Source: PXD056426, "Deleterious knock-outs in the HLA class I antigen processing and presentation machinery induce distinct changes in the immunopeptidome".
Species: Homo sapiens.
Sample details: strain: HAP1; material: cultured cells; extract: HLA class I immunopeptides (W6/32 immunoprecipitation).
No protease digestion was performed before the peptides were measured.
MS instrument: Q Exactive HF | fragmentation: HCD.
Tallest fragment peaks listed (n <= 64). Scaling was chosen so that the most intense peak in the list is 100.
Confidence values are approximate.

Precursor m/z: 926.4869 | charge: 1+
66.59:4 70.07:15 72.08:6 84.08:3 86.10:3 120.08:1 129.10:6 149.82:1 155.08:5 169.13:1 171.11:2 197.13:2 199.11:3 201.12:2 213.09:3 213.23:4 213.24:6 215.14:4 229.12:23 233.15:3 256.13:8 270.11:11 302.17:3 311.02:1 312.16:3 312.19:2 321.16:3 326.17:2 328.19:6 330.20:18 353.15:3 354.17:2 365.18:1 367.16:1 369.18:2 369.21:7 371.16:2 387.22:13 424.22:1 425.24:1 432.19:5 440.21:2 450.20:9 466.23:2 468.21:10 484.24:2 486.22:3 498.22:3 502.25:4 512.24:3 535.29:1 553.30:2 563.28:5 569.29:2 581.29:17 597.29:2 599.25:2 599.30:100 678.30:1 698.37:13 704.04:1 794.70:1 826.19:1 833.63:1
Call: VEVPDGPTL (confidence 99%)
Molecular formula: C41H67N9O15
Theoretical neutral mass: 925.4757 Da
Intensity explained: 78%
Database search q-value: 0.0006
Observed mass: 925.480 Da
Order not fixed by the main ion series: V1-E2, T8-L9
Fragment assignments: [(233.15, "y2+"), (330.20, "y3+"), (387.22, "y4+"), (502.25, "y5+"), (599.30, "y6+"), (698.37, "y7+"), (229.12, "b2+"), (328.19, "b3+"), (425.24, "b4+"), (597.29, "b6+"), (215.14, "y2-H2O+"), (312.19, "y3-H2O+"), (369.21, "y4-H2O+"), (484.24, "y5-H2O+"), (581.29, "y6-H2O+"), (201.12, "a2+"), (569.29, "a6+"), (155.08, "int. GP"), (169.13, "int. VP-CO"), (171.11, "int. PT-CO"), (197.13, "int. VP"), (199.11, "int. PT"), (213.09, "int. PD"), (256.13, "int. GPT"), (270.11, "int. PDG"), (312.16, "int. VPD"), (326.17, "int. EVP"), (367.16, "int. PDGP"), (369.18, "int. VPDG"), (371.16, "int. DGPT"), (468.21, "int. PDGPT"), (70.07, "immonium P"), (72.08, "immonium V"), (86.10, "immonium L/I")]